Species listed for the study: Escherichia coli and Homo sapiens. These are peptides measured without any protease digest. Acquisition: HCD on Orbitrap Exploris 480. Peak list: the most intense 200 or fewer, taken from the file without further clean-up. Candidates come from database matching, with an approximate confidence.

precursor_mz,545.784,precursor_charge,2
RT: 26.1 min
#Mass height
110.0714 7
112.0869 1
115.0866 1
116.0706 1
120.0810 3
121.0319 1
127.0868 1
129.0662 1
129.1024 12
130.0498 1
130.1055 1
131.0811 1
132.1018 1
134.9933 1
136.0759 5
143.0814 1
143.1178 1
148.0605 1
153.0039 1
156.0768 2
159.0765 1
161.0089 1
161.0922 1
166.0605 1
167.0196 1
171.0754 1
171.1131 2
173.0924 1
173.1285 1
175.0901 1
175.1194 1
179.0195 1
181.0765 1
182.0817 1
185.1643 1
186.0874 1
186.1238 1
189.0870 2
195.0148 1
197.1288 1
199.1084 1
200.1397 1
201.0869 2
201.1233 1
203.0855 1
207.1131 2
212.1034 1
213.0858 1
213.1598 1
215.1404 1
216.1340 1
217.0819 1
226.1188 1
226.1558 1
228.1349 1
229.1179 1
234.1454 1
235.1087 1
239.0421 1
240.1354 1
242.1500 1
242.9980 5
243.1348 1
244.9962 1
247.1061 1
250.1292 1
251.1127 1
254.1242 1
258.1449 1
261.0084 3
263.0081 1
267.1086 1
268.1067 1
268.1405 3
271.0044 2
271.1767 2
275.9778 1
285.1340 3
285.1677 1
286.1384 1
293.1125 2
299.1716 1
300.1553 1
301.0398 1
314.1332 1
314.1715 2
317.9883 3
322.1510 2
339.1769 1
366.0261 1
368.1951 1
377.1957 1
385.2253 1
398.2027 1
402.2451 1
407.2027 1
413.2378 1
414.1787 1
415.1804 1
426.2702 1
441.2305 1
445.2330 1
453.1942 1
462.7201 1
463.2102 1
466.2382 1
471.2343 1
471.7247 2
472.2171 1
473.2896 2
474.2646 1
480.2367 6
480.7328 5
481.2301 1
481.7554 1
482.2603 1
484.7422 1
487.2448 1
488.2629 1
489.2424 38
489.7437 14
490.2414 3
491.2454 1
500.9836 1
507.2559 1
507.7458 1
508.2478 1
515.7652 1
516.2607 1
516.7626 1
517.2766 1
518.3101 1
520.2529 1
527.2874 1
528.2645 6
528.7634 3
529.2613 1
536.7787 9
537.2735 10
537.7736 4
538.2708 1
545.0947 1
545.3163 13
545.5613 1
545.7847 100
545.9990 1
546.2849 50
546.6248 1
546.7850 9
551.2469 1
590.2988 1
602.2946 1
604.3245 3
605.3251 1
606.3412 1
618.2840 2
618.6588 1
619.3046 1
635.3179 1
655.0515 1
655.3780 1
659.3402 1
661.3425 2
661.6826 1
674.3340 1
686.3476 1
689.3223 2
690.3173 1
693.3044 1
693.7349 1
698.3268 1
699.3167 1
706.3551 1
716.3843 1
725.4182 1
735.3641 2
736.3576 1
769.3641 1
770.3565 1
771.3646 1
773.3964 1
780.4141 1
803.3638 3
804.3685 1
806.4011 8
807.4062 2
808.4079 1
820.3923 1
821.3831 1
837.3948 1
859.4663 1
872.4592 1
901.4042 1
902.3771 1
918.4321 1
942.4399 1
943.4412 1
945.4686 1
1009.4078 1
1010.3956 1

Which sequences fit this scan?
QRAMMANRL
Confidence in the match: 99%

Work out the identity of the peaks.
112.0869 imm(R-NH3) | 132.1018 y1+ | 268.1405 b2-NH3+ | 271.1767 y2-NH3+ | 285.1677 b2+ | 339.1769 b3-NH3+ | 402.2451 y3+ | 471.2343 b8-H2O++ | 471.7247 b8-NH3++ | 480.2367 b8++ | 481.7554 y8++ | 482.2603 y8++ isotope | 487.2448 b4+ | 536.7787 prec-H2O++ | 537.2735 prec-NH3++ | 537.7736 prec-NH3++ isotope | 538.2708 prec-NH3++ 2nd isotope | 545.7847 prec++ | 546.2849 prec++ isotope | 546.7850 prec++ 2nd isotope | 604.3245 y5+ | 605.3251 y5+ isotope | 618.2840 b5+ | 689.3223 b6+ | 735.3641 y6+ | 803.3638 b7+ | 804.3685 b7+ isotope | 806.4011 y7+ | 807.4062 y7+ isotope | 808.4079 y7+ 2nd isotope | 942.4399 b8-NH3+ | 943.4412 b8-NH3+ isotope | 945.4686 y8-NH3+

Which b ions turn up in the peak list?
b2, b4, b5, b6, b7 and b8.

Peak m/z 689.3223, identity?
That peak, m/z 689.3223, is b6+: the first 6 residues (QRAMMA), charge 1+.

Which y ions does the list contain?
y1, y3, y5, y6, y7 and y8.

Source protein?
Fatty acid synthase (FASN, P49327, Homo sapiens), residues 136 to 144.